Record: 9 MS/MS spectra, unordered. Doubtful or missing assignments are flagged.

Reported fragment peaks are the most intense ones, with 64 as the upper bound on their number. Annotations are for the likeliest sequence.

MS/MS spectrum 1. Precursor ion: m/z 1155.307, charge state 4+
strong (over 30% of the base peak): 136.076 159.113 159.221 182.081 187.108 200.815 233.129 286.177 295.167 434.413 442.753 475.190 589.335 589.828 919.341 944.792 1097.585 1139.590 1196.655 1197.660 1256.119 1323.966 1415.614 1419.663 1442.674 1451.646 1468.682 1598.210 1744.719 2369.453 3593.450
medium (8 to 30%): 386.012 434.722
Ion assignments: -
Potential peptides: no peptide assigned

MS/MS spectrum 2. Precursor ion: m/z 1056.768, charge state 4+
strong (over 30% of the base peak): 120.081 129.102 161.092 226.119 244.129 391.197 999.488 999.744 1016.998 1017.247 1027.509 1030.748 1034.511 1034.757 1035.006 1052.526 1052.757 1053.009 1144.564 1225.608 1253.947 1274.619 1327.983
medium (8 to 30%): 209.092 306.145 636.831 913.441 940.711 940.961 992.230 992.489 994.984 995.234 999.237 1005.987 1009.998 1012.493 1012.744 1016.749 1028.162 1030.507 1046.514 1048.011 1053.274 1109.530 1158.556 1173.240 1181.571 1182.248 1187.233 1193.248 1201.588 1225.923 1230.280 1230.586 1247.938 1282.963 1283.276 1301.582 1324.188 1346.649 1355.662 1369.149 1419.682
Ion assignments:
161.092 y2 +AA
1144.564 y12
636.831 y13^2 +K
244.129 b2 +DK
391.197 b3 +F
1027.509 b25^3
1046.514 b26^3 +G
1187.233 b30^3
226.119 b2-H2O
1109.530 b18-NH3^2
306.145 int ASF
120.081 immonium F
Potential peptides:
1. DKFC(cam)EEDIEMILARRTQVIQMESEKGSTFSKASFAAA (weak, 60%)

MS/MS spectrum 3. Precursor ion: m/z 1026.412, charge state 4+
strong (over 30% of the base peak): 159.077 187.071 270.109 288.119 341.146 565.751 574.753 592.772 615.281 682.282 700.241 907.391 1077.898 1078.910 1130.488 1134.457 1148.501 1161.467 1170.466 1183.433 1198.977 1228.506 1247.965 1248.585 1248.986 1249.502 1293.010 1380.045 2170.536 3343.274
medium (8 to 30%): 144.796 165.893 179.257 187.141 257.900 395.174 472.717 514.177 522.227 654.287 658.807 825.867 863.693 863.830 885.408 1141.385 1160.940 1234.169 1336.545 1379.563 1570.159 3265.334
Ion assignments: -
Potential peptides: no confident match

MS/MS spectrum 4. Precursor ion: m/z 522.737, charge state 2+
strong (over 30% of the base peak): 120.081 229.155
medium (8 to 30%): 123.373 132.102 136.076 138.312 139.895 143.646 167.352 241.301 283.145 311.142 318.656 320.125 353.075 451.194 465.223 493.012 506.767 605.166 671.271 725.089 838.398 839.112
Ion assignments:
132.102 y1 +L
229.155 y2 +P
320.125 b3 +DGF
120.081 immonium F
136.076 immonium Y
Potential peptides:
1. DGFFYADPL (moderate, 70%)

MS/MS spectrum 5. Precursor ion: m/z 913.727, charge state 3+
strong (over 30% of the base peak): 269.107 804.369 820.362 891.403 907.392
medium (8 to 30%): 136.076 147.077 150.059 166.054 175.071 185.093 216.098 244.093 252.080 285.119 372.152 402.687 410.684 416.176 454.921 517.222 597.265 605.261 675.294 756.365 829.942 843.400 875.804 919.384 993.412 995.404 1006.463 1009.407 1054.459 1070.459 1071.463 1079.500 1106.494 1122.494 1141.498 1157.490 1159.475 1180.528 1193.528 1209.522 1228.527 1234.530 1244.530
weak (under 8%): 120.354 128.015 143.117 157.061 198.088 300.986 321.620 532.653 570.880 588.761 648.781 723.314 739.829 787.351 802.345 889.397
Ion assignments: -
Potential peptides: no peptide assigned

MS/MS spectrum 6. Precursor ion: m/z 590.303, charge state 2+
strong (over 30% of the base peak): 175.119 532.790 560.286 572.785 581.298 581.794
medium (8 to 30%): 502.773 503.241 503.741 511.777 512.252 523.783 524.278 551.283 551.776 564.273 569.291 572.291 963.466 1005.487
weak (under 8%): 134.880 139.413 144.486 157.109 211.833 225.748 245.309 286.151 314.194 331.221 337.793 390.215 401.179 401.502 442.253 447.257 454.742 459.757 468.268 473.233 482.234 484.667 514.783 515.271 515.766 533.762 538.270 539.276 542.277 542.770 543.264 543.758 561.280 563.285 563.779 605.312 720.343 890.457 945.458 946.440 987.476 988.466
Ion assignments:
175.119 y1 +R
331.221 y2 +R
390.215 y5^2 +YRE
468.268 y6^2 +R
532.790 y7^2 +E
401.179 b3 +DER
720.343 b5 +YR
1005.487 b7 +ER
157.109 y1-H2O
314.194 y2-NH3
442.253 y3-H2O
459.757 y6-NH3^2
523.783 y7-H2O^2
524.278 y7-NH3^2
987.476 b7-H2O
988.466 b7-NH3
581.298 prec-H2O^2
581.794 prec-NH3^2
286.151 int ER
605.312 int ERYR
Potential peptides:
1. DERYRERR (strong, 95%)
Elemental formula: C47H78N20O16
Explained intensity: 53%
Protein: Cleavage and polyadenylation specificity factor subunit 6 (LOC113500207, A0A7E5W943)
Stretches of unproven order: Y4-R5

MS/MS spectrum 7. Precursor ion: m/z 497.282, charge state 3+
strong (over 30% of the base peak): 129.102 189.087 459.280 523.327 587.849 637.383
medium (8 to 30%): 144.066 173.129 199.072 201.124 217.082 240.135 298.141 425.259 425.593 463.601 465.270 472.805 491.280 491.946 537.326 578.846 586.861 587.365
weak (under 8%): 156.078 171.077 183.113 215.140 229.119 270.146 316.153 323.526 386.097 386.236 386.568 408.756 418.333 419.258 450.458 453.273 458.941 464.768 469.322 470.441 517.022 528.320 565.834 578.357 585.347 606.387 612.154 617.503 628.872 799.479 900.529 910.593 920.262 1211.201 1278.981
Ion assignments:
408.756 y7^2
459.280 y8^2 +T
523.327 y9^2 +K
587.849 y10^2 +E
637.383 y11^2 +V
425.259 y11^3
458.941 y12^3 +T
217.082 b2 +DT
316.153 b3 +V
585.347 y5-NH3
799.479 y7-NH3
900.529 y8-NH3
578.846 y10-H2O^2
628.872 y11-NH3^2
199.072 b2-H2O
298.141 b3-H2O
189.087 a2
491.280 prec-H2O^3
173.129 int TV-CO
183.113 int TV-H2O
201.124 int TV
215.140 int TL
229.119 int VE
Potential peptides:
1. DTVEKTTLVARRT (strong, 90%)
Elemental formula: C62H112N20O22
Explained intensity: 63%
Protein: Titin isoform X1 (LOC113495447, A0A7E5VNR1)
Stretches of unproven order: T7-T13

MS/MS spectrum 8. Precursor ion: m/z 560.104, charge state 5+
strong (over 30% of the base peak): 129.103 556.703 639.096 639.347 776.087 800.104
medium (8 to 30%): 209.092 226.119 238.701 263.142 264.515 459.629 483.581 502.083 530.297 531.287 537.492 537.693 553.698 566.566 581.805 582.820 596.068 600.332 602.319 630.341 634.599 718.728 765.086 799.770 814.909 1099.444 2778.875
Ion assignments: -
Potential peptides: not identified

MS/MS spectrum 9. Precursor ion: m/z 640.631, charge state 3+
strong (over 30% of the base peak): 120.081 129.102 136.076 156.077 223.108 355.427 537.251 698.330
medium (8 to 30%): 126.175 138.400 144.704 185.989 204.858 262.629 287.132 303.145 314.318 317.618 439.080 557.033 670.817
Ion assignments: -
Potential peptides: not identified

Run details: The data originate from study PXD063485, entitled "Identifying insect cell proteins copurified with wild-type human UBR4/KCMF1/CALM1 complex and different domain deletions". Species sampled: Trichoplusia ni. Sample details: strain: High Five cells; material: purified recombinant human UBR4/KCMF1/CALM1 complex with copurified insect proteins; extract: HisTrap affinity and size-exclusion purification. Protease: Asp-N. Fragmentation by HCD; spectra measured on Orbitrap Exploris 480.